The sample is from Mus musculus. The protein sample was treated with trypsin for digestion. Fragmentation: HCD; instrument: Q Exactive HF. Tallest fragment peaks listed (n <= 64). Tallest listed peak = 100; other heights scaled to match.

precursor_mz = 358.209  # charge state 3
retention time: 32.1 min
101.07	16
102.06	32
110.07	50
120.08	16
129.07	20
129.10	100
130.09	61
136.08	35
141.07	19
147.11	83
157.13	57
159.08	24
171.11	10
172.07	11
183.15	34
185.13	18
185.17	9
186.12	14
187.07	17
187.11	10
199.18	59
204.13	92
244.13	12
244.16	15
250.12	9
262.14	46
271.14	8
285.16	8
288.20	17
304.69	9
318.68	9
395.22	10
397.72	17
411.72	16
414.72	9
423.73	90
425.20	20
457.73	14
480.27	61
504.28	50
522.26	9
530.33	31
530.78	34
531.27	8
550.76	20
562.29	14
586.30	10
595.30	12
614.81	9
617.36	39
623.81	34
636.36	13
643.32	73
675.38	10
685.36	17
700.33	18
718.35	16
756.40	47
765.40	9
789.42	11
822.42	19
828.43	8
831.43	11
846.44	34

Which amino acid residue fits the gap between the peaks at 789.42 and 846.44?
A difference of 57.02 is observed; it matches glycine (G), residue mass 57.02.

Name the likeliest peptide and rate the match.
LLGNIRSDGK
Confidence: very strong

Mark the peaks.
m/z 129.10: y1-H2O
m/z 130.09: y1-NH3
m/z 147.11: y1
m/z 186.12: y2-H2O
m/z 187.11: y2-NH3
m/z 199.18: a2
m/z 204.13: y2
m/z 285.16: internal LGN
m/z 395.22: y7²⁺
m/z 414.72: y8-H2O²⁺
m/z 423.73: y8²⁺
m/z 480.27: y9²⁺
m/z 562.29: y5
m/z 675.38: y6
m/z 789.42: y7
m/z 828.43: y8-H2O
m/z 846.44: y8

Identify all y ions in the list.
y1, y2, y5, y6, y7, y8 and y9.